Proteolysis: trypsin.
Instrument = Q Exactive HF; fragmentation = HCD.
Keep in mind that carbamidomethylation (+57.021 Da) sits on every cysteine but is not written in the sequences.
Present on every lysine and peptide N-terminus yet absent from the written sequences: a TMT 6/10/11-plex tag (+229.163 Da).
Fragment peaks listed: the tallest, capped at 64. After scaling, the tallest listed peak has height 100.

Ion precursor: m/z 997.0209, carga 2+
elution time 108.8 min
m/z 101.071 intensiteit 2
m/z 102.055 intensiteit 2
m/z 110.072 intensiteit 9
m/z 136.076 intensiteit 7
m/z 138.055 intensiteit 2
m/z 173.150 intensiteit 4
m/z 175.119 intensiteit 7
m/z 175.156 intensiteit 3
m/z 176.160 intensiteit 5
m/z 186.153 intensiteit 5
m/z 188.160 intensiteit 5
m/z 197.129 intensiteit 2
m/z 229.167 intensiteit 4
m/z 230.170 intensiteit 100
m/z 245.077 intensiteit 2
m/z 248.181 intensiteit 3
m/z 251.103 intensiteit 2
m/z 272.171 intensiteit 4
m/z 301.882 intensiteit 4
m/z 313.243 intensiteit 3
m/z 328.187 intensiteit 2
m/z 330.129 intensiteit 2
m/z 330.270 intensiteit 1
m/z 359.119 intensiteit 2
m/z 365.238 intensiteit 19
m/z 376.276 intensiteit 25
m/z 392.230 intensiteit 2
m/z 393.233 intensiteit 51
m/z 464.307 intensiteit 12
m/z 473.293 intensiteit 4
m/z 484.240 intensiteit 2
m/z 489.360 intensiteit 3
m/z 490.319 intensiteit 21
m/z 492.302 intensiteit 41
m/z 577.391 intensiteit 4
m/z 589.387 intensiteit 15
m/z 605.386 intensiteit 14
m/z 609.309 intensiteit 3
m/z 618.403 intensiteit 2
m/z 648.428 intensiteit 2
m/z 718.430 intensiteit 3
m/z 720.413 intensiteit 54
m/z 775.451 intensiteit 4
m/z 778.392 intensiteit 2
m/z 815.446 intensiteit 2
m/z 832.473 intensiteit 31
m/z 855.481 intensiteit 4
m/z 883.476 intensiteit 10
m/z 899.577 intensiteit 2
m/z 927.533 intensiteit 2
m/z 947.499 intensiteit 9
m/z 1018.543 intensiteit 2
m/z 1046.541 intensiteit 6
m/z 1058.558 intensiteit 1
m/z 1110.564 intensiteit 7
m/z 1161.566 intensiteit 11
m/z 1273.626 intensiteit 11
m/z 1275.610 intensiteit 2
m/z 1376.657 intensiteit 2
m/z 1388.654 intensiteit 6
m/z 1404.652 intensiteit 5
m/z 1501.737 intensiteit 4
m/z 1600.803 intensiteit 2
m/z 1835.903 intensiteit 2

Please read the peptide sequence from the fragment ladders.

The precursor m/z of 997.0209 at charge 2+ translates to a neutral mass of 1992.027 Da.

y series, read from the C-terminus, starting from water plus a proton (19.018):
y1 376.276: +357.258 = K(+229.16)
y2 490.319: +114.043 = N
y3 589.387: +99.068 = V
y4 718.430: +129.043 = E
y5 775.451: +57.021 = G
y6 832.473: +57.022 = G
y7 947.499: +115.026 = D
y8 1110.564: +163.065 = Y
y9 1273.626: +163.062 = Y
y10 1388.654: +115.028 = D
y11 1501.737: +113.083 = L/I
y12 1600.803: +99.066 = V
Interval from the last y ion to the full peptide (MH+): 392.23 = Y with the terminal +229.16

b series, N-terminal end first, starting from the mass of a proton (1.007):
b1 393.233: +392.226 = Y with the terminal +229.16
b2 492.302: +99.069 = V
b3 605.386: +113.084 = L/I
b4 720.413: +115.027 = D
b5 883.476: +163.063 = Y
b6 1046.541: +163.065 = Y
b7 1161.566: +115.025 = D
b(n) 1275.610: +114.044 = perhaps N, or G + G
b(n) 1404.652: +129.042 = E
Interval from the last b ion to the full peptide (MH+ less H2O): 570.37 = an unresolved gap

The matched sequence, YVIDYYDGGEVNK, has a theoretical mass of 1992.025 Da. The masses do not tell L from I, so that choice is not read from the ladders.

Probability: 0.99
Assignments: 376.28 y1, 490.32 y2, 589.39 y3, 718.43 y4, 775.45 y5, 832.47 y6, 947.50 y7, 1110.56 y8, 1273.63 y9, 1388.65 y10, 1501.74 y11, 1600.80 y12, 393.23 b1, 492.30 b2, 605.39 b3, 720.41 b4, 883.48 b5, 1046.54 b6, 1161.57 b7, 1275.61 b9, 1404.65 b10, 473.29 y2-NH3, 815.45 y6-NH3, 365.24 a1, 464.31 a2, 577.39 a3, 855.48 a5, 1018.54 a6, 1376.66 a10, 328.19 internal VID, 359.12 internal DGGE, 102.06 immonium E, 136.08 immonium Y, 230.17 intact tag